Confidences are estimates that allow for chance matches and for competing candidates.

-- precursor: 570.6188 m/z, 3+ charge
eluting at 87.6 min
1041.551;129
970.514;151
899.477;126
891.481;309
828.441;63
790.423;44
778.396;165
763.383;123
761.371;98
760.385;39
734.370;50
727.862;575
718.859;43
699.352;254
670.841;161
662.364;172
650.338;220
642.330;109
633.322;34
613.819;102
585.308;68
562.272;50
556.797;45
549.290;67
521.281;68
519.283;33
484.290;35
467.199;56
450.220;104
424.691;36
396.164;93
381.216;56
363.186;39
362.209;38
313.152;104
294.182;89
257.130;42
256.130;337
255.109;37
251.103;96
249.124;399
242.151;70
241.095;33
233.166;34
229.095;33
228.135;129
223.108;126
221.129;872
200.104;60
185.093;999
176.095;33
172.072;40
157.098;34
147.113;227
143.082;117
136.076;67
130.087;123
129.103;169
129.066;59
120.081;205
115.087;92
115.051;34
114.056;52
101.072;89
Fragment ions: y1 +K (147.113) | y2 +F (294.182) | y3 +S (381.216) | y7 (828.441) | y8 +A (899.477) | y9 +A (970.514) | y10 +A (1041.551) | y10(2+) (521.281) | y11(2+) +A (556.797) | y12(2+) +G (585.308) | y13(2+) +G (613.819) | y14(2+) +G (642.330) | y15(2+) +G (670.841) | y16(2+) +G (699.352) | y17(2+) +G (727.862) | y18(2+) +A (763.383) | b1 +[+42.0106]-A (114.056) | b2 +A (185.093) | b3 +A (256.130) | b4 +G (313.152) | y1-18 (129.103) | y1-17 (130.087) | y14-18(2+) (633.322) | y17-18(2+) (718.859) | a2 (157.098) | a3 (228.135) | int(AG-28) (101.072) | int(GG) (115.051) | int(AA-28) (115.087) | int(AG) (129.066) | int(AA) (143.082) | int(GGG) (172.072) | int(AAG) (200.104) | int(YS-28) (223.108) | int(GGGG) (229.095) | int(YS) (251.103) | immonium F (120.081) | immonium Y (136.076)
Candidates, best first:
1) [+42.0106]-AAAGGGGGGAAAAGRAYSFK, confident
Theoretical neutral mass: 1708.8281 Da
Intensity explained: 63%
Protein match: Ras-related protein Rab-21 (RAB21, Q9UL25)
Position in protein: 2-21
Protein's organism: Homo sapiens
Order taken from the database: G14-Y17

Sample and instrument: The material is from Homo sapiens. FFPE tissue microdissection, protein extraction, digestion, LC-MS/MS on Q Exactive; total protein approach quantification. The sample: material: colorectal tissue, microdissected cells (FFPE); clinical group: cancer. The protein sample was treated with trypsin for digestion. The method of fragmentation was HCD.